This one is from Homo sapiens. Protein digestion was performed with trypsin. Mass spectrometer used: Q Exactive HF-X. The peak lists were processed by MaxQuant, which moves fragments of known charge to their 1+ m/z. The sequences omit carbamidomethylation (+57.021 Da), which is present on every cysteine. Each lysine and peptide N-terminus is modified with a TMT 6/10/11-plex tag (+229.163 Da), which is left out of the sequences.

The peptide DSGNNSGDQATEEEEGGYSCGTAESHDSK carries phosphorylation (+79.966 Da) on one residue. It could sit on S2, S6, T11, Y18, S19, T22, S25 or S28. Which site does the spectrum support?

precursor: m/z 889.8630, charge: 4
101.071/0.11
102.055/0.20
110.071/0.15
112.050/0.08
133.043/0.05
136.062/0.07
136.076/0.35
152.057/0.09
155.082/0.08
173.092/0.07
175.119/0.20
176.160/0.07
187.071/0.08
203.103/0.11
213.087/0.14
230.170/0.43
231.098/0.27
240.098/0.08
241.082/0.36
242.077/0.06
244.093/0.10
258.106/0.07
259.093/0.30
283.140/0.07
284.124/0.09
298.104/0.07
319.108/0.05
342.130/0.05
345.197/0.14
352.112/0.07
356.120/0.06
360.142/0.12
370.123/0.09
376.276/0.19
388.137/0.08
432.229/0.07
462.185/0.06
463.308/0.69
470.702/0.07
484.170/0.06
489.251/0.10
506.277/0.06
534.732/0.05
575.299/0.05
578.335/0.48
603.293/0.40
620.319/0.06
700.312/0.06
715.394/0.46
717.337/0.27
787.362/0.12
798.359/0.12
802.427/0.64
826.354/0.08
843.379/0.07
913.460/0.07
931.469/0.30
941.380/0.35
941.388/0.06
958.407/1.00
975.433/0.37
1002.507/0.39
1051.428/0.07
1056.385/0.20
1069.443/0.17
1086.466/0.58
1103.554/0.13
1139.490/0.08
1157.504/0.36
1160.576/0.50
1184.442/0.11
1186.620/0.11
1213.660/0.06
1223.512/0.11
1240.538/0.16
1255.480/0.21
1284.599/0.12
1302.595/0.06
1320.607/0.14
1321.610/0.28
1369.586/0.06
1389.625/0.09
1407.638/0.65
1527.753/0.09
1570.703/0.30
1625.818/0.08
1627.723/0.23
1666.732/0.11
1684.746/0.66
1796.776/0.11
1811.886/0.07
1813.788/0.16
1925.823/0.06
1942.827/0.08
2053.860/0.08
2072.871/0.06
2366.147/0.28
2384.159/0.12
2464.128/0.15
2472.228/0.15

The location is S6: DSGNNS(+79.97)GDQATEEEEGGYSCGTAESHDSK. b(3) at 489.251, b(4) at 603.293 and b(5) at 717.337 will fit S6 but will not fit S2. On the basis of b(8) at 1056.385, b(9) at 1184.442 and b(10) at 1255.480, the site that fits is S6, not T11. For y(12) at 1570.703, y(13) at 1627.723 and y(14) at 1684.746, S6 gives a match and placement on Y18 gives none.

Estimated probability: 0.99
Explained peaks:
* 376.28 = y(1)
* 463.31 = y(2)
* 578.34 = y(3)
* 715.39 = y(4)
* 802.43 = y(5)
* 931.47 = y(6)
* 1002.51 = y(7)
* 1103.55 = y(8)
* 1160.58 = y(9)
* 1320.61 = y(10)
* 1407.64 = y(11)
* 1570.70 = y(12)
* 1627.72 = y(13)
* 1684.75 = y(14)
* 1813.79 = y(15)
* 1942.83 = y(16)
* 345.20 = b(1)
* 432.23 = b(2)
* 489.25 = b(3)
* 603.29 = b(4)
* 717.34 = b(5)
* 1056.39 = b(8)
* 1184.44 = b(9)
* 1255.48 = b(10)
* 913.46 = y(6)-H2O
* 1302.60 = y(10)-H2O
* 1389.63 = y(11)-H2O
* 1666.73 = y(14)-H2O
* 1796.78 = y(15)-NH3
* 2053.86 = y(17)-H2O
* 700.31 = b(5)-NH3
* 843.38 = b(7)-H3PO4
* 958.41 = b(8)-H3PO4
* 1086.47 = b(9)-H3PO4
* 1157.50 = b(10)-H3PO4
* 575.30 = a(4)
* 155.08 = internal AT-H2O
* 173.09 = internal AT
* 187.07 = internal EG
* 203.10 = internal TE-CO
* 213.09 = internal TE-H2O
* 231.10 = internal TE
* 241.08 = internal EE-H2O
* 244.09 = internal DQ
* 259.09 = internal EE
* 319.11 = internal CGT
* 342.13 = internal TEE-H2O
* 360.14 = internal TEE
* 370.12 = internal EEE-H2O
* 388.14 = internal EEE
* 101.07 = immonium Q
* 102.06 = immonium E
* 110.07 = immonium H
* 133.04 = immonium C(cam)
* 136.08 = immonium Y
* 230.17 = intact tag